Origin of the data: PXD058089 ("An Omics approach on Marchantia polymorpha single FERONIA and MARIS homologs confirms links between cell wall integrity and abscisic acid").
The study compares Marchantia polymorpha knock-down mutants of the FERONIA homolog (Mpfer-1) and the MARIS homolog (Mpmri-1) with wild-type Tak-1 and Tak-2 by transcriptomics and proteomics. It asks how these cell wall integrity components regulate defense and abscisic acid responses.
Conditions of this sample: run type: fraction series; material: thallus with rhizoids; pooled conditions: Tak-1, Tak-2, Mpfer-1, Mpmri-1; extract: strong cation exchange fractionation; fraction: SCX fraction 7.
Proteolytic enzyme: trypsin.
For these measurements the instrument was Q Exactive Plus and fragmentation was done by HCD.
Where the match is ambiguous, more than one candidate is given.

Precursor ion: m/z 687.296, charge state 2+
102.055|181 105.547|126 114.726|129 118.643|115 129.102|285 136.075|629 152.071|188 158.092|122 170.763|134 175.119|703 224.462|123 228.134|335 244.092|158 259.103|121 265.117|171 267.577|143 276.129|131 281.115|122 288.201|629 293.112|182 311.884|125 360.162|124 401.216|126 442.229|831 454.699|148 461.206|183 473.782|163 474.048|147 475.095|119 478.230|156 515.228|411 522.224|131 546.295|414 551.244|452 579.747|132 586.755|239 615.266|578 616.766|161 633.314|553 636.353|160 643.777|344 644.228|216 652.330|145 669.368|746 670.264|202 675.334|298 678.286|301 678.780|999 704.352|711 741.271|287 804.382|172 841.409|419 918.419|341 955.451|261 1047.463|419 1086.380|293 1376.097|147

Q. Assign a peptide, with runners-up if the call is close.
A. SGGGC(+57.02)NHASEELR [99%]

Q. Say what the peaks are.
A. p-NH3^2 (678.78), y(6) (704.35), y(1) (175.12), y(2) (288.20), y(11)^2 (615.27), y(5) (633.31), y(7) (841.41), y(12)^2 (643.78), p-H2O^2 (678.29), b(11) (1086.38), b(8) (741.27), y(8) (955.45), y(10)^2 (586.76), E immonium (102.06), y(8)^2 (478.23), y(1)-NH3 (158.09), b(4) (259.10)